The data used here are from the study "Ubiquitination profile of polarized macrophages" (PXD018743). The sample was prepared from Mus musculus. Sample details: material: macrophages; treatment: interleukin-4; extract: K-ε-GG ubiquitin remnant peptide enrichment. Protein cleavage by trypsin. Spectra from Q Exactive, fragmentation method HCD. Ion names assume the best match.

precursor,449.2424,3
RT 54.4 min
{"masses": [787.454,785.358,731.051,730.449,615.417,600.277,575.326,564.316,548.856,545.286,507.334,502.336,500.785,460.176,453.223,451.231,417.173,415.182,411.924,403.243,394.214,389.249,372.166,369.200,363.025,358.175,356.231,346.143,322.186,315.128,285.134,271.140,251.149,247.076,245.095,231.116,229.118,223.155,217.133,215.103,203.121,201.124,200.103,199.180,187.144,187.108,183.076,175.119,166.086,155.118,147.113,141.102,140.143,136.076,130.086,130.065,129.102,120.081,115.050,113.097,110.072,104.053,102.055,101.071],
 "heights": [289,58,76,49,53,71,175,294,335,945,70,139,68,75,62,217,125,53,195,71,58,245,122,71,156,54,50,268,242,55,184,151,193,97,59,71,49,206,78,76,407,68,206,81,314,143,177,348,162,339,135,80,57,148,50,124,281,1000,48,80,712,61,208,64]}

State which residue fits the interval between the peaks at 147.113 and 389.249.
A difference of 242.136 is observed; it matches lysine (K) with a diglycine remnant of ubiquitin, residue mass 242.138.

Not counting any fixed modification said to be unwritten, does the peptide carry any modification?
Yes. The peptide carries the following: a diglycine remnant of ubiquitin on K10.

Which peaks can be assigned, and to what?
147.113 is y1, 389.249 is y2, 502.336 is y3, 615.417 is y4, 730.449 is y5, 787.454 is y6, 200.103 is b2, 315.128 is b3, 129.102 is y1-H2O, 130.086 is y1-NH3, 183.076 is b2-NH3, 417.173 is internal DPFG, 101.071 is immonium Q, 120.081 is immonium F

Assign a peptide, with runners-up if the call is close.
AQDPFGDLIK(+114.04)K
Certainty: confident, 99%